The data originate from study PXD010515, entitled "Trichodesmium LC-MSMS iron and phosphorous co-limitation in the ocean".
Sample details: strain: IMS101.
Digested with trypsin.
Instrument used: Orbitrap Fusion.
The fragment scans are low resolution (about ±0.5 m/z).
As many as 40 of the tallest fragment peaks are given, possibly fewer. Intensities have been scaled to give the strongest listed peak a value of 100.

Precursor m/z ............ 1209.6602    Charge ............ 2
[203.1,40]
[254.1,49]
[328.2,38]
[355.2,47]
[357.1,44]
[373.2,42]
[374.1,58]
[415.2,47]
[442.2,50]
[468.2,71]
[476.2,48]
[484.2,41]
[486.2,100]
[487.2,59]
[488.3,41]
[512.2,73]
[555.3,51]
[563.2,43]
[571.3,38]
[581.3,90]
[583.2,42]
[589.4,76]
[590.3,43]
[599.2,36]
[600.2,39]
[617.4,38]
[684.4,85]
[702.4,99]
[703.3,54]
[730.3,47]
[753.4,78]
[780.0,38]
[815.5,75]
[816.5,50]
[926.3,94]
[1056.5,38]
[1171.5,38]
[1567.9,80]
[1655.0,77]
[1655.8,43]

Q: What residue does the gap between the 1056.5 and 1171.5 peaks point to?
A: The gap comes to 115.0. The residue that fits is aspartate (D), residue mass 115.0.

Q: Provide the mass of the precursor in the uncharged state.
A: 2417.306 Da, i.e. (m/z − 1.00728) × 2.

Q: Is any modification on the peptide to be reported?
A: No, nothing to report.

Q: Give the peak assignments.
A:
b2 203.1
b4-H2O 373.2
y3 374.1
a5 476.2
b5-H2O 486.2
y4 488.3
y5 589.4
b6 617.4
y6 702.4
y6 isotope 703.3
y7 815.5
y7 isotope 816.5
y9 1056.5
y10 1171.5
y14 1567.9
y15 1655.0

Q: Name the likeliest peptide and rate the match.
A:
1) TTSTLLFSPVEADLQLLTNNLK, 99%

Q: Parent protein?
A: Trans-hexaprenyltranstransferase (Tery_0157, Q11A23), residues 2 to 23.

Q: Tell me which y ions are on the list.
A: y3, y4, y5, y6, y7, y9, y10, y14 and y15.